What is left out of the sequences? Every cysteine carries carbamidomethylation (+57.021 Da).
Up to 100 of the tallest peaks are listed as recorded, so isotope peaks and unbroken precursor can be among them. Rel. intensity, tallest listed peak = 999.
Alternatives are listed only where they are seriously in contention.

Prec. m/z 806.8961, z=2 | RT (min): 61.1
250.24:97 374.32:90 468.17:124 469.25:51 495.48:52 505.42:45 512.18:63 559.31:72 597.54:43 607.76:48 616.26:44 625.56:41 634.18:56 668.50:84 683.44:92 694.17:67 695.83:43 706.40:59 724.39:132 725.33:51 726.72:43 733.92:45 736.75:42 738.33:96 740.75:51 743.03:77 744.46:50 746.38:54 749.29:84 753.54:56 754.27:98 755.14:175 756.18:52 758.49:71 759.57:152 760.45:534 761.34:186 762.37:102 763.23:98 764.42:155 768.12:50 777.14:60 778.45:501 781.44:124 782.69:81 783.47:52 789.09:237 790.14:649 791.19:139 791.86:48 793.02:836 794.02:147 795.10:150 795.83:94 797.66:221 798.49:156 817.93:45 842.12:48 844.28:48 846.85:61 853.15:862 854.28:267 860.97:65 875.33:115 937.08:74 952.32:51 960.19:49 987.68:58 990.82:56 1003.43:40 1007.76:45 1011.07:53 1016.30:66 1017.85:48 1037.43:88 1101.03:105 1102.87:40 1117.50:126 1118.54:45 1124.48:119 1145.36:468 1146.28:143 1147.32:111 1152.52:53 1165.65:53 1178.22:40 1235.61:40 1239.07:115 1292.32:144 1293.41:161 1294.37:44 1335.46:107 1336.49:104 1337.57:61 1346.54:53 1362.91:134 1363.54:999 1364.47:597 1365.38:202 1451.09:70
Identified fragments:
250.24	y2 +PK(+6)
468.17	y4 +FA
760.45	y6 +YE
875.33	y7 +D
512.18	b3 +R(+6)WY
738.33	b5 +PE
853.15	b6 +D
1016.30	b7 +Y
1145.36	b8 +E
1292.32	b9 +F
1363.54	b10 +A
1346.54	b10-NH3
1335.46	a10
797.66	precursor-H2O^2
469.25	y4 isotope
761.34	y6 isotope
854.28	b6 isotope
1146.28	b8 isotope
1364.47	b10 isotope
Call: R(+6)WYPEDYEFAPK(+6) (0.99)
Precursor mass error: +1.0 ppm
Explained intensity: 39%
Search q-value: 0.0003
Order not shown by the fragments: R1-Y3, P4-E5, P11-K12

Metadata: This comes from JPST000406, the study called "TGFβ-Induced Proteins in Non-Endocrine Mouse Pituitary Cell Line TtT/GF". The specimen is from Mus musculus. The sample: strain: TtT/GF; material: cultured cells; silac mix: vehicle (light) and SB431542 TGFβ receptor I inhibitor (heavy); fraction: fraction 5. Digested with trypsin. For these measurements the instrument was LTQ Orbitrap. Expect fragment mass errors of up to 0.5 m/z.